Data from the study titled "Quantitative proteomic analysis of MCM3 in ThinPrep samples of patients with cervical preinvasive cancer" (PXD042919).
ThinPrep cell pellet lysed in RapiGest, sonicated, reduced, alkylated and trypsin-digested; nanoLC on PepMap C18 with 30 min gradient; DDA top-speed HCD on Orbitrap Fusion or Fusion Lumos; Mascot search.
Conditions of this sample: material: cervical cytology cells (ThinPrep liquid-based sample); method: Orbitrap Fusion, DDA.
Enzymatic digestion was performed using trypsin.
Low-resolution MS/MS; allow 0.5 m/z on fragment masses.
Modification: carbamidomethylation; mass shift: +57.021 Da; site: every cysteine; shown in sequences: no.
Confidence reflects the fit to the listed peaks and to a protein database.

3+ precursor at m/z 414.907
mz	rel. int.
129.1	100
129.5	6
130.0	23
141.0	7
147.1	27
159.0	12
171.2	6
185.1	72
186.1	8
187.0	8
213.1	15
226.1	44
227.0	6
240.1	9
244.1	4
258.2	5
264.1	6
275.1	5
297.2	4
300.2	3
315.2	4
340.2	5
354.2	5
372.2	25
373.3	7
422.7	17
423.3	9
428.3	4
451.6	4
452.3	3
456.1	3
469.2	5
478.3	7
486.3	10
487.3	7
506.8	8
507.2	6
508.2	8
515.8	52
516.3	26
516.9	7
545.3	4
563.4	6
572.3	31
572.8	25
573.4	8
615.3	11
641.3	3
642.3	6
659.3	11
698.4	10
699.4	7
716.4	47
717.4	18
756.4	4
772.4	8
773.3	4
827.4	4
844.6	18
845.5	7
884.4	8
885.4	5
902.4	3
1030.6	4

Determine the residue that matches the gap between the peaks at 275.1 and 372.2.
The gap is 97.1, which matches proline (P), residue mass 97.1.

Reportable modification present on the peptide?
Nope.

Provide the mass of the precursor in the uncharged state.
1241.699 Da, obtained as 3 × (m/z − 1.00728).

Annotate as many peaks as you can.
147.1  y1
275.1  y2
372.2  y3
486.3  y4
615.3  y5
716.4  y6
844.6  y7
422.7  y7^2
1030.6  y9
515.8  y9^2
572.3  y10^2
213.1  b2
264.1  b5^2
129.1  y1-H2O
258.2  y2-NH3
354.2  y3-H2O
698.4  y6-H2O
827.4  y7-NH3
185.1  a2
373.3  y3 iso1
717.4  y6 iso1
845.5  y7 iso1

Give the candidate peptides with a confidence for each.
VLGEKTENPKK, probability 99%

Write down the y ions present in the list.
y1, y2, y3, y4, y5, y6, y7, y9 and y10.

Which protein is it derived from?
Glycodelin (PAEP, P09466), residues 89 to 99.